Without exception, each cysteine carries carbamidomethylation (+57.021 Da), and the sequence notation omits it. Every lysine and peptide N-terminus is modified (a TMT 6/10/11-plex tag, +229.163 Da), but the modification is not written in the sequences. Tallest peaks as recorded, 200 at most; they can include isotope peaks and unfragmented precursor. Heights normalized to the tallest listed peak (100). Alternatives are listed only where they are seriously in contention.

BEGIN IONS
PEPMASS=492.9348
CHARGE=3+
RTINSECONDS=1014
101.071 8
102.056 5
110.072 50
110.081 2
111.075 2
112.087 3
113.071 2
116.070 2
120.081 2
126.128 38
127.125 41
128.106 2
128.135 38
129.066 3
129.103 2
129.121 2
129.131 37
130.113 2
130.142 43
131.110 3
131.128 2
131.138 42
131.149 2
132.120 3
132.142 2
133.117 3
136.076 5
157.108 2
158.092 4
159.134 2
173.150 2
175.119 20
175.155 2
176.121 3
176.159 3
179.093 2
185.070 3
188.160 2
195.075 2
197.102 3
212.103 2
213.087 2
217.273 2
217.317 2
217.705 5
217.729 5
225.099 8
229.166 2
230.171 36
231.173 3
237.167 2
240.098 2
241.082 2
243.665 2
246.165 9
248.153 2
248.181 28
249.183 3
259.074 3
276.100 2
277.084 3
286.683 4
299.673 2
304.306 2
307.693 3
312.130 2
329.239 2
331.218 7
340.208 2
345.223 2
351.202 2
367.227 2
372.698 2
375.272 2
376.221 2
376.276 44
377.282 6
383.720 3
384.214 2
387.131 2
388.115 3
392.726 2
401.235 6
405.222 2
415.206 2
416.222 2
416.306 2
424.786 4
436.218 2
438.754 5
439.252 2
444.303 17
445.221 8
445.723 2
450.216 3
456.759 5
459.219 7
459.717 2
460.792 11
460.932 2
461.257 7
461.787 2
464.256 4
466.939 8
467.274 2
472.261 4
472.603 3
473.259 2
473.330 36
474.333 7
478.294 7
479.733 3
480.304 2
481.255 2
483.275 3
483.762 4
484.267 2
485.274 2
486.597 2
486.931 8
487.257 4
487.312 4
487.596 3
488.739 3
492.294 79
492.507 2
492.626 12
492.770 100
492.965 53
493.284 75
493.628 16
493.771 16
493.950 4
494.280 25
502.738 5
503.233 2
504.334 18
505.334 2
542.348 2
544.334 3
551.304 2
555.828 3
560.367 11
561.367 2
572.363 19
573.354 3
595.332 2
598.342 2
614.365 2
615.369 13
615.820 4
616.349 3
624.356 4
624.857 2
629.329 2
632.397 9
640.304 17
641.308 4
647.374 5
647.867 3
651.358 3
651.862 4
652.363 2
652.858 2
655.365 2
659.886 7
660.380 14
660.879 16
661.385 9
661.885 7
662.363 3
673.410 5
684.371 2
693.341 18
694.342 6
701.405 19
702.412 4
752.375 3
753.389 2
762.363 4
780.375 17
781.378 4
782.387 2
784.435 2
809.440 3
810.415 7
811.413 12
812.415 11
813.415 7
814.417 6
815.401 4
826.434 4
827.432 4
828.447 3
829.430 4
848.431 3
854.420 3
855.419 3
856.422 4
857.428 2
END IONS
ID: FNSDSHSPK, probability 0.95
PTMs: only the fixed ones
Elemental formula: C59[13C]8H103N15[15N]2O20
Matched intensity: 34%
Backbone bonds with an ion: 5 of 8
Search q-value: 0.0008
Residues whose order the peaks leave open: F1-D4
Marked peaks: y1 (376.276), y2 (473.330), y2++ (237.167), y3 (560.367), y5++ (392.726), b4 (693.341), b5 (780.375), b6++ (459.219), b7++ (502.738), y3-H2O (542.348), y4-H2O++ (340.208), y5-H2O++ (383.720), y5-NH3++ (384.214), b5-H2O (762.363), b6-H2O++ (450.216), a5 (752.375), precursor-H2O+++ (486.931), precursor-NH3+++ (487.257), int. SHS (312.130), immonium H (110.072), immonium F (120.081), whole tag (230.171), reporter (126.128), reporter (127.125), reporter (128.135), reporter (129.131), reporter (130.142), reporter (131.138), reporter (131.149), immonium H isotope (111.075), reporter isotope (132.142), whole tag isotope (231.173), y1 isotope (377.282), b6++ isotope (459.717), y2 isotope (474.333), precursor-NH3+++ isotope (487.596), y3 isotope (561.367), b4 isotope (694.342), b5 isotope (781.378), b5 2nd isotope (782.387)

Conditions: The sample under study is from Rattus norvegicus. Conditions of this sample: material: adenohypophysis; multiplexed conditions: negative control and GnRH (gonadorelin) treated. Cleavage enzyme: trypsin. Fragmentation: HCD; instrument: Q Exactive HF.